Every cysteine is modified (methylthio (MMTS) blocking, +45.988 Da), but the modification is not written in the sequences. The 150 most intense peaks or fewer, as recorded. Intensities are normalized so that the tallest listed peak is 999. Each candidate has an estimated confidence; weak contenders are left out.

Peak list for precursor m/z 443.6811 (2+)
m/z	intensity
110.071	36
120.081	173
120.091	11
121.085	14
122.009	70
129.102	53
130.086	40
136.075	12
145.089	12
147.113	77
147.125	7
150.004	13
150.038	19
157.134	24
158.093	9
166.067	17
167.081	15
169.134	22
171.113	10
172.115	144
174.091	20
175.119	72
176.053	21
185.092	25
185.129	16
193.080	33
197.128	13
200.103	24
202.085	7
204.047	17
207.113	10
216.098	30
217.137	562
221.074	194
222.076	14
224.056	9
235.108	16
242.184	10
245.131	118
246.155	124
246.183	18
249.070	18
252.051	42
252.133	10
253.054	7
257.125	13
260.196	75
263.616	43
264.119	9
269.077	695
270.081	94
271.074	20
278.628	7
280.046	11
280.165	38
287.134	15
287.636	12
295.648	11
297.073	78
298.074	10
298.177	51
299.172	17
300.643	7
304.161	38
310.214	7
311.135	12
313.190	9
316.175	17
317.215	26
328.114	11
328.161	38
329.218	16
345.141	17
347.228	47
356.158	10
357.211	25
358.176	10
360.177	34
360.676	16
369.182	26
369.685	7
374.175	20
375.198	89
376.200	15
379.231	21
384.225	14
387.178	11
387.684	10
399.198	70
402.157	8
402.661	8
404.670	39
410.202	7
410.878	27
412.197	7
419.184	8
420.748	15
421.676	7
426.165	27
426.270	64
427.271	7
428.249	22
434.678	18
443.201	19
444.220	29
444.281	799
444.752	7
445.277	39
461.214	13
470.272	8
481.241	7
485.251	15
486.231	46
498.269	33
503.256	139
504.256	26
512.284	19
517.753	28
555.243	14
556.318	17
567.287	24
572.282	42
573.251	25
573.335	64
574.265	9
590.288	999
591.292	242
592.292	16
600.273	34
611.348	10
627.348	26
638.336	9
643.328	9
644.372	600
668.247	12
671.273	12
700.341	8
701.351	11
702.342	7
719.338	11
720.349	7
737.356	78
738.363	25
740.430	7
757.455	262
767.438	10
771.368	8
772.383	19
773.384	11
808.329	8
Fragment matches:
- y1 +R, 175.119
- y2 +A, 246.155
- y3 +E, 375.198
- y4 +Q, 503.256
- y4^2, 252.133
- y5 +S, 590.288
- y5^2, 295.648
- y6 +F, 737.356
- y6^2, 369.182
- b2 +CF, 297.073
- y1-NH3, 158.093
- y4-H2O, 485.251
- y4-NH3, 486.231
- y5-H2O, 572.282
- y5-NH3^2, 287.134
- y6-H2O^2, 360.177
- a1, 122.009
- a2, 269.077
- precursor-H2O^2, 434.678
- int(FS-CO), 207.113
- int(SQ), 216.098
- int(FS), 235.108
- int(SQE), 345.141
- immonium F, 120.081
- immonium F isotope, 121.085
- a2 isotope, 270.081
- b2 isotope, 298.074
- y6-H2O^2 isotope, 360.676
- y6^2 isotope, 369.685
- y3 isotope, 376.200
- y4 isotope, 504.256
- y5 isotope, 591.292
- y5 2nd isotope, 592.292
- y6 isotope, 738.363
Top candidate: CFSQEAR
Chance of being right: 99%
Mods: only the fixed ones | Monoisotopic mass: 885.3473 Da | Precursor mass error: +0.4 ppm | Bonds covered: 6 of 6 | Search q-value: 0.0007 | From protein: Gamma-butyrobetaine dioxygenase (Bbox1, Q9QZU7) | Protein's organism: Rattus norvegicus

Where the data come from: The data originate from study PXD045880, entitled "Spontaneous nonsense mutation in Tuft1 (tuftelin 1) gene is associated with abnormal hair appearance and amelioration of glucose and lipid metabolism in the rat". Species sampled: Rattus norvegicus. enzyme=trypsin. Measured on Orbitrap Exploris 480 (HCD).